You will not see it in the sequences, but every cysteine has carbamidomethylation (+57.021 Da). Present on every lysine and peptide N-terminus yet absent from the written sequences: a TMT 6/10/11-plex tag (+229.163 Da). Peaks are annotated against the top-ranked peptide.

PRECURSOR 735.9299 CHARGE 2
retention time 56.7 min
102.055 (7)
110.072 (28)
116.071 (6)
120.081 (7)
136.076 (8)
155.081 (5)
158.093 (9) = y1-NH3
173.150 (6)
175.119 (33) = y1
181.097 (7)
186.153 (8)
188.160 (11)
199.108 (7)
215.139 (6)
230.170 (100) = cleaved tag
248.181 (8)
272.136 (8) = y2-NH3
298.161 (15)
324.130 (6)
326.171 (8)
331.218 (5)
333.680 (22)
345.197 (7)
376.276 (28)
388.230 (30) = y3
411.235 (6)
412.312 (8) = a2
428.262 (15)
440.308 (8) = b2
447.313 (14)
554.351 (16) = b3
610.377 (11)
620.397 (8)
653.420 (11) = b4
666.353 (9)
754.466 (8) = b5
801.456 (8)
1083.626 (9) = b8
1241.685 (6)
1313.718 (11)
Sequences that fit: {"PLNVTITDVNR": "99%"}
Molecular formula: C61[13C]4H112N17[15N]O20
Calculated monoisotopic mass: 1469.8405 Da
Mass error: +3.2 ppm
Share of listed intensity explained: 45%
Bond coverage: 6 of 10
From protein: Titin (Ttn, A2ASS6)
Order not shown by the fragments: P1-L2, I6-D8, V9-N10

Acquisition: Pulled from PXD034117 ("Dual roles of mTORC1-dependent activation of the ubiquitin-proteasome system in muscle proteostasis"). The sample was taken from Mus musculus. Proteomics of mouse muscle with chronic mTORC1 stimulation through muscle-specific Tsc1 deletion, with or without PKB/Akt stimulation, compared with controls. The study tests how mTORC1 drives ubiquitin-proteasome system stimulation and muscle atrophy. Experimental condition: material: skeletal muscle. Proteins were digested with trypsin. Recorded on Q Exactive HF.